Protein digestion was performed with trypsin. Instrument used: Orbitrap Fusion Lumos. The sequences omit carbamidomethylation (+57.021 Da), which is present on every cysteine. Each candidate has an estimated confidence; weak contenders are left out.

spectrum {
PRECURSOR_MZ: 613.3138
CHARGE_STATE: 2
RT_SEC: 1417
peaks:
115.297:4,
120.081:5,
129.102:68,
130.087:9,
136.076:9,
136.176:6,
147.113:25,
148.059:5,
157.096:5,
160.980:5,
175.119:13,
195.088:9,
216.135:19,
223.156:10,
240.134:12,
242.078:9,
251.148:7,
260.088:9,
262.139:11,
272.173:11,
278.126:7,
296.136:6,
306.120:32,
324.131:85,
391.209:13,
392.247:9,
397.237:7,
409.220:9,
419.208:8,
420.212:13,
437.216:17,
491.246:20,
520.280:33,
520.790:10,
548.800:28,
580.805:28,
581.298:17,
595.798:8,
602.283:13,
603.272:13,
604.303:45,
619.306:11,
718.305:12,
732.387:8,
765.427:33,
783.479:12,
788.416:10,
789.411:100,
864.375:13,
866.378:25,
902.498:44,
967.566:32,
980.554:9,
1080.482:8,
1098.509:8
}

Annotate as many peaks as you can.
789.411 y8; 324.131 b3; 129.102 y1-H2O; 604.303 precursor-H2O 2+; 902.498 y9; 520.280 y10 2+; 306.120 b3-H2O; 548.800 y11 2+; 147.113 y1; 491.246 y5; 437.216 b4; 420.212 y4; 602.283 y6-NH3; 262.139 y2; 619.306 y6; 788.416 b8-H2O; 130.087 y1-NH3; 409.220 a4; 195.088 int(GH); 419.208 b4-H2O; 732.387 y7; 296.136 a3

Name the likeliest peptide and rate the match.
EGHIGLQAGTN[Deamidated]K
Chance of being right: 99%
Not ruled out: none

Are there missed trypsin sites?
Zero.

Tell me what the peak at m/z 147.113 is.
For m/z 147.113, the assignment is y1: the last residue (K), charge 1+.

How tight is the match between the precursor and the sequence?
The calculated m/z is 613.3122, so the error is +2.6 ppm.